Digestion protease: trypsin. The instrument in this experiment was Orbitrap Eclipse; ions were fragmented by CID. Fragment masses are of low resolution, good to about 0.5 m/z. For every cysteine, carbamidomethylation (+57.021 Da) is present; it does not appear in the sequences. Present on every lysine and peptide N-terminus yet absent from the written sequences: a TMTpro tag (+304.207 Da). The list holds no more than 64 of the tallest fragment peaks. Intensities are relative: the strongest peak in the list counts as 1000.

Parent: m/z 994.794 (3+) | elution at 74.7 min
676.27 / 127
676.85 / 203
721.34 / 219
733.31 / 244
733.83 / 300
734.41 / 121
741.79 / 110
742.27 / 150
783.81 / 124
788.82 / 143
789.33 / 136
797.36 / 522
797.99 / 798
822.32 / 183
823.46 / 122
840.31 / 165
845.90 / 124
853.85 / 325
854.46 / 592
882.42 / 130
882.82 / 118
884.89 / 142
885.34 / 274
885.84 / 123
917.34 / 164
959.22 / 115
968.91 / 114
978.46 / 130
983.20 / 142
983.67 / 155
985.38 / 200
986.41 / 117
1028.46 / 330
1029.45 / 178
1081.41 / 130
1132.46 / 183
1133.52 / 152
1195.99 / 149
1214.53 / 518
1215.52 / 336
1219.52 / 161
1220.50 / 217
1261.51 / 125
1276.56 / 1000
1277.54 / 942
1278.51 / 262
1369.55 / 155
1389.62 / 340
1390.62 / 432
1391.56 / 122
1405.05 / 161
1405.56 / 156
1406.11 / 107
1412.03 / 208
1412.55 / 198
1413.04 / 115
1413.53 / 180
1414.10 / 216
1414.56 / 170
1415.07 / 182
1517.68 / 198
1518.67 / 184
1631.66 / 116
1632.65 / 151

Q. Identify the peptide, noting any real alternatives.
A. FVCTTDADHNQIGSFYTGAMSEAR 99%

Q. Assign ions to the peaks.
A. y7 = 721.34, y8 = 822.32, y9 = 985.38, y10 = 1132.46, y11 = 1219.52, y12 = 1276.56, y13 = 1389.62, y14 = 1517.68, y15 = 1631.66, y16²⁺ = 885.34, b6 = 1028.46, b8 = 1214.53, b9²⁺ = 676.27, b10²⁺ = 733.83, b11²⁺ = 797.36, b12²⁺ = 853.85, b13²⁺ = 882.42, b19²⁺ = 1195.99, b20²⁺ = 1261.51, b22²⁺ = 1369.55, b7-H2O or b16²⁺ = 1081.41, y8 M+1 = 823.46, y9 M+1 = 986.41, b6 M+1 = 1029.45, y10 M+1 = 1133.52, b8 M+1 = 1215.52, y12 M+1 = 1277.54, y14 M+1 = 1518.67

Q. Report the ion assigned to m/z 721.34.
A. The peak at m/z 721.34 comes from y7, that is, the last 7 residues (GAMSEAR), charge 1+.

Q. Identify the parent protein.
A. Putative Adenosine kinase (KY5_2143c, A0A291Q602), residues 102 to 125 (not unique: other genes encoding it, 1).